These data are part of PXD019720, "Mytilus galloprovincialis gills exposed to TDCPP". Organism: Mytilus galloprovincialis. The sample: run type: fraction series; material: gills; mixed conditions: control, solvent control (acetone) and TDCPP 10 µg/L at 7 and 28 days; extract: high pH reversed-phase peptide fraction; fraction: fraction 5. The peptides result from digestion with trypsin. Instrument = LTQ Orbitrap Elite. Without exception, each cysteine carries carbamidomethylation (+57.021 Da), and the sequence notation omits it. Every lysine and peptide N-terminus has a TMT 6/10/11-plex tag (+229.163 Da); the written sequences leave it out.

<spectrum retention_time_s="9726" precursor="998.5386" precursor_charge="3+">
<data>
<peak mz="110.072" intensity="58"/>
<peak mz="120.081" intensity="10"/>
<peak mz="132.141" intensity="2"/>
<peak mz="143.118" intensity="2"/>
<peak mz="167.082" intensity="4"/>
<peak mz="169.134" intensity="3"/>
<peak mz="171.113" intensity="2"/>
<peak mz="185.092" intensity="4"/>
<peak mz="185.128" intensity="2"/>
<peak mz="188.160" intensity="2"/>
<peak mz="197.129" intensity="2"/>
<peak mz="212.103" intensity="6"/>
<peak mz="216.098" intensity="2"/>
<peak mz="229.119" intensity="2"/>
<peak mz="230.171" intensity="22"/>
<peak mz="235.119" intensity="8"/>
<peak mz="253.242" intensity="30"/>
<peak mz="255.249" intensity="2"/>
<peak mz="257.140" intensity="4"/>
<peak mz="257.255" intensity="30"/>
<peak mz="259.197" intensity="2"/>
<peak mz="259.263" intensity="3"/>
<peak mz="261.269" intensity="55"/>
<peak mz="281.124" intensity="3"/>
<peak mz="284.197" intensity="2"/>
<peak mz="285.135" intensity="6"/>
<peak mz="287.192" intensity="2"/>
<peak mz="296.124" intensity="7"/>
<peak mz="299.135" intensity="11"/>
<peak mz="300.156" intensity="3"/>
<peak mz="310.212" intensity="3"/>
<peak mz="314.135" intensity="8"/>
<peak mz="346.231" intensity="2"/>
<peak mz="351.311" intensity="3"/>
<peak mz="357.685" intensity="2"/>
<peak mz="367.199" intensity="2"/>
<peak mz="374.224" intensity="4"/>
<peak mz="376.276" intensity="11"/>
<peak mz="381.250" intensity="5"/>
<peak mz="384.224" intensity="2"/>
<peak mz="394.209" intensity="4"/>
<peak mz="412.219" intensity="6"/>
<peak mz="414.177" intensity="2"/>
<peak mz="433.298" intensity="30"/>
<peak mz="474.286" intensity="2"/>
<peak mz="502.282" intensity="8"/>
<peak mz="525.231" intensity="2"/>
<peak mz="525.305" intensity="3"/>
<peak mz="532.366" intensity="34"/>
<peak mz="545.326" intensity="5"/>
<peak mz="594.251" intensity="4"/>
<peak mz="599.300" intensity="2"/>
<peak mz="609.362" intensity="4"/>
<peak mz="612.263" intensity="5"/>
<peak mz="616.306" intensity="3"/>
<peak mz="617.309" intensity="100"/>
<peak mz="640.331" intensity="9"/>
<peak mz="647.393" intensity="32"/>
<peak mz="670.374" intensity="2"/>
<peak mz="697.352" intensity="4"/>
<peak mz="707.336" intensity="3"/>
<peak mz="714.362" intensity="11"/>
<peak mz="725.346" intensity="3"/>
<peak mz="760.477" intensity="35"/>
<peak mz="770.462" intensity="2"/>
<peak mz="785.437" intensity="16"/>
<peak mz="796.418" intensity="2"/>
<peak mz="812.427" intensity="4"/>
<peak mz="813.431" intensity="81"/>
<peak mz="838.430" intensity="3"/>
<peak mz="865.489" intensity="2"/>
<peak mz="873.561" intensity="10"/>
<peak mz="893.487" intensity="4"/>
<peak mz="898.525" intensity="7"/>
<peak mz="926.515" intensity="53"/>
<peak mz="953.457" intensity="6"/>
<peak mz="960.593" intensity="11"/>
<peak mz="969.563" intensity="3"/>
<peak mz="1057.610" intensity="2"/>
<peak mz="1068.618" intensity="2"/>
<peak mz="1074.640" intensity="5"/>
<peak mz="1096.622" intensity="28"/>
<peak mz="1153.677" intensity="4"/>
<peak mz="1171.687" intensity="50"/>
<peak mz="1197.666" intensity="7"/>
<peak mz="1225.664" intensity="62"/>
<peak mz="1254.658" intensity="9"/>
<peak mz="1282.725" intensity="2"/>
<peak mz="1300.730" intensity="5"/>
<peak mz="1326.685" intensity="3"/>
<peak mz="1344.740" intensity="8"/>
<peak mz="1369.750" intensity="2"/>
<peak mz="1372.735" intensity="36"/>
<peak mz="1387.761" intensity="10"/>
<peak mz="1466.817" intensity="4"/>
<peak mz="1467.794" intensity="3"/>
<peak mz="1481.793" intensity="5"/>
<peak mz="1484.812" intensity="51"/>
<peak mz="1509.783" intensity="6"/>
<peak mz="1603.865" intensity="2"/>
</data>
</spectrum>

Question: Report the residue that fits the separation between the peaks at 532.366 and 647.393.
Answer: Gap: 115.027 | Match: aspartate (D) | Residue mass: 115.027

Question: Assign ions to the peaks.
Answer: imm. H = 110.072; imm. F = 120.081; int(AV-CO) = 143.118; int(PS-H2O) = 167.082; int(PV-CO) = 169.134; int(AV) = 171.113; int(PS) = 185.092; int(LA) = 185.128; int(PV) = 197.129; int(PN) = 212.103; int(SQ) = 216.098; int(VE) = 229.119; cleaved tag = 230.171; int(HP) = 235.119; int(FH-CO) = 257.140; a(1) = 259.197; int(PNS-H2O) = 281.124; int(VLA) = 284.197; int(FH) = 285.135; b(1) = 287.192; int(PSE-H2O) = 296.124; int(PNS) = 299.135; int(AVE) = 300.156; int(PVL) = 310.212; int(PSE) = 314.135; a(2) = 346.231; b(2) = 374.224; y(1) = 376.276; int(PVLA) = 381.250; int(PNSI) = 412.219; int(EFH) = 414.177; y(2) = 433.298; a(3) = 474.286; b(3) = 502.282; int(PSEPN) = 525.231; int(PNSII) = 525.305; y(3) = 532.366; b(4)-H2O = 599.300; int(PVLAVE) = 609.362; int(PSEPNS) = 612.263; b(4) = 617.309; int(PNSIID) = 640.331; y(4) = 647.393; b(5) = 714.362; y(5) = 760.477; a(6) = 785.437; b(6) = 813.431; b(14)-H2O^2 = 838.430; y(6) = 873.561; a(7) = 898.525; b(7) = 926.515; y(7) = 960.593; y(8)-NH3 = 1057.610; y(8) = 1074.640; b(9) = 1096.622; y(9)-H2O = 1153.677; y(9) = 1171.687; a(10) = 1197.666; b(10) = 1225.664; y(10)-H2O = 1282.725; y(10) = 1300.730; a(11) = 1344.740; y(11)-H2O = 1369.750; b(11) = 1372.735; y(11) = 1387.761; y(12)-H2O = 1466.817; y(12)-NH3 = 1467.794; a(12) = 1481.793; y(12) = 1484.812; b(12) = 1509.783; y(13)-H2O = 1603.865

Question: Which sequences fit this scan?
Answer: GSQDPVLAVEFHPSEPNSIIDVGK
Conf.: 99%
Alternatives: none

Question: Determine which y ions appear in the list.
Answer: y1, y2, y3, y4, y5, y6, y7, y8, y9, y10, y11 and y12.

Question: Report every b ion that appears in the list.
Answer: b1, b2, b3, b4, b5, b6, b7, b9, b10, b11 and b12.

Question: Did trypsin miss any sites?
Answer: No missed cleavages.